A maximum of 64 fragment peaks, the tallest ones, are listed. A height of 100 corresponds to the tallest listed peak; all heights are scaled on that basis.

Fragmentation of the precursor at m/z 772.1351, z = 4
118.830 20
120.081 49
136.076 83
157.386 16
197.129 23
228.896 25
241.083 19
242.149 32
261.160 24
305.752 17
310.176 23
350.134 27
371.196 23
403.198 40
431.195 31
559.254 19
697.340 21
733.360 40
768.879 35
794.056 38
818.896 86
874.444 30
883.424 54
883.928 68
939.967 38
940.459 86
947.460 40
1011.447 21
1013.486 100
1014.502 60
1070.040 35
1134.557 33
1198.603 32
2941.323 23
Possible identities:
- EGYVQIQEIFLETAANEKEHAEVFYK | 0.90
Theoretical neutral mass: 3084.5080 Da | Cleavages seen: 10 of 25 | Protein: Rubrerythrin family protein (CPZ25_016520, A0A4P9CB56) | Residues: 37-62 | Species: Eubacterium maltosivorans | Observed mass: 3084.511 Da
Peaks accounted for: y2 = 310.176, y11++ = 697.340, y14++ = 818.896, y15++ = 883.424, y16++ = 939.967, y17++ = 1013.486, y18++ = 1070.040, y19++ = 1134.557, y20++ = 1198.603, b3 = 350.134, b8 = 947.460, b4-H2O = 431.195, b5-H2O = 559.254, QI internal = 242.149, IF internal = 261.160, F immonium = 120.081, Y immonium = 136.076, y15++ 13C = 883.928

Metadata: The biological source of the sample is Eubacterium maltosivorans. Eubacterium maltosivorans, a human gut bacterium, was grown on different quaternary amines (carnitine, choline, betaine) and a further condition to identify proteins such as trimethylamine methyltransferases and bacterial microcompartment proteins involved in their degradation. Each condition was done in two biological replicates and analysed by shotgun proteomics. The sample: material: cells; medium: basal medium with 2.5 g/L peptone and 2.5 g/L yeast extract; treatment: carnitine; dose: 20 mM; time: late exponential phase. Enzyme: trypsin. Fragmentation: HCD; instrument: Orbitrap Exploris 480.